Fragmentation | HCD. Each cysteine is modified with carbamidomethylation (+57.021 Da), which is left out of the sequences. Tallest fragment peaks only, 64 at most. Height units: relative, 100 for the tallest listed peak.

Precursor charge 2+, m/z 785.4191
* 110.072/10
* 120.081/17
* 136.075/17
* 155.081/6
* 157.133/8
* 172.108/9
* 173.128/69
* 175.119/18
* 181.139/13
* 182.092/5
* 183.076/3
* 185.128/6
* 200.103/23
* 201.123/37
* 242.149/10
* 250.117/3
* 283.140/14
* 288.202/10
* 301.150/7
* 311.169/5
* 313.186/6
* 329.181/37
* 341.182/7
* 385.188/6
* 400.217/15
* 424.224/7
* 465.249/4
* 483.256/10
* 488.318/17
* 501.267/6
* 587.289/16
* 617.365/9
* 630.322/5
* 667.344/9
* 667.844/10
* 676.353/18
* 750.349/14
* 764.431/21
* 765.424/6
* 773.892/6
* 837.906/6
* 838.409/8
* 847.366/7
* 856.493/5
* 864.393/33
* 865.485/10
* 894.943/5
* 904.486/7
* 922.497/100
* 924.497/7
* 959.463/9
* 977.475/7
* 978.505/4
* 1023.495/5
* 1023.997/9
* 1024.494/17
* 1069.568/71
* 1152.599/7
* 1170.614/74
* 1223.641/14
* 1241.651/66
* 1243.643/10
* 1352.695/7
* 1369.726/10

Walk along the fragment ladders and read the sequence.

Charge 2+ and m/z 785.4191 put the neutral mass of the precursor at 1568.824 Da.

y series from the C-terminal end, starting value H2O + H+ (19.018):
y1 175.119: +156.101 = R
y2 288.202: +113.083 = L/I
y4 488.318: +200.116 = a gap consistent with L/I + S, or T + V
y5 617.365: +129.047 = E
y6 764.431: +147.066 = F
y7 865.485: +101.054 = T
y8 922.497: +57.012 = G
y9 1069.568: +147.071 = F
y10 1170.614: +101.046 = T
y11 1241.651: +71.037 = A
Last y ion to MH+: 328.18 = residues left unassigned

From the N-terminus, the b series, with one proton (1.007) as its origin:
b2 201.123: +200.116 = a gap consistent with L/I + S, or T + V
b3 329.181: +128.058 = Q
b4 400.217: +71.036 = A
b5 501.267: +101.050 = T

Putting the steps together: [200.116]QATFGTFE[200.116]LR. This is not a full sequence. I and L are not distinguished.

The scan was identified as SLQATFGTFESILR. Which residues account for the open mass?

Gap 200.116 -> SL (200.116)
Gap 200.116 -> SI (200.116)
The whole peptide comes to 1568.820 Da, against 1568.824 measured.

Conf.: 99%
Peak assignments: 120.081 [immonium F], 172.108 [internal QA-CO], 173.128 [a2], 175.119 [y1], 200.103 [internal QA], 201.123 [b2], 242.149 [internal LQ], 283.140 [internal QAT-H2O], 288.202 [y2], 301.150 [internal QAT], 311.169 [b3-H2O], 313.186 [internal LQA], 329.181 [b3], 400.217 [b4], 483.256 [b5-H2O], 488.318 [y4], 501.267 [b5], 617.365 [y5], 630.322 [b6-H2O], 676.353 [y12-H2O^2], 764.431 [y6], 865.485 [y7], 904.486 [y8-H2O], 922.497 [y8], 1069.568 [y9], 1152.599 [y10-H2O], 1170.614 [y10], 1223.641 [y11-H2O], 1241.651 [y11], 1352.695 [y12-NH3]